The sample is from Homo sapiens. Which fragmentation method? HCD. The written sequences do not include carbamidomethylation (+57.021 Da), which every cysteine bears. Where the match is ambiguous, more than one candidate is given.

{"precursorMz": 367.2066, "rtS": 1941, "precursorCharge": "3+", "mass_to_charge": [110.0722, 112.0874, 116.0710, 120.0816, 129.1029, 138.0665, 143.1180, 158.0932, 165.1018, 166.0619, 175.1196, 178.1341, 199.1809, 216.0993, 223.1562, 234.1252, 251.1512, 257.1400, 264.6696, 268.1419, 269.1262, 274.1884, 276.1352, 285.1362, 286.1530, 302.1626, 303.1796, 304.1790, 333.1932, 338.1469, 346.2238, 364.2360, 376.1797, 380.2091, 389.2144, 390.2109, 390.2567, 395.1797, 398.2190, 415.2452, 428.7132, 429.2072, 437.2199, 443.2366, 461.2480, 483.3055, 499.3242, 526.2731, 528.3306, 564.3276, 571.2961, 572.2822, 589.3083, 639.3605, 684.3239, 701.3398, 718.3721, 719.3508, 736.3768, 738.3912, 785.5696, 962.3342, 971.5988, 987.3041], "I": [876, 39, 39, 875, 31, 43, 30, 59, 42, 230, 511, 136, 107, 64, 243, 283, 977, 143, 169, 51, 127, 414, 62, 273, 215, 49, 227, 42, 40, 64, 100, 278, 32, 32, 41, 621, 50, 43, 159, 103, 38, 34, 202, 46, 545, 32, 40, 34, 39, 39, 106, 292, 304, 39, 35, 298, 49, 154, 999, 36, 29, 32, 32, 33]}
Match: LLHFQASQR, probability 0.99
Formula: C49H78N16O13
Intensity explained: 75%
Bonds covered: 7 of 8
Protein match: NF-kappa-B essential modulator (IKBKG, Q9Y6K9)
Species: Homo sapiens
Fragment annotation: 175.1196 is y1, 303.1796 is y2, 390.2109 is y3, 461.2480 is y4, 589.3083 is y5, 736.3768 is y6, 437.2199 is y7++, 364.2360 is b3, 639.3605 is b5, 158.0932 is y1-NH3, 286.1530 is y2-NH3, 443.2366 is y4-H2O, 571.2961 is y5-H2O, 572.2822 is y5-NH3, 718.3721 is y6-H2O, 719.3508 is y6-NH3, 346.2238 is b3-H2O, 199.1809 is a2, 216.0993 is int(SQ), 223.1562 is int(LH-CO), 251.1512 is int(LH), 257.1400 is int(HF-CO), 276.1352 is int(FQ), 285.1362 is int(HF), 398.2190 is int(LHF), 110.0722 is immonium H, 112.0874 is immonium R-NH3, 120.0816 is immonium F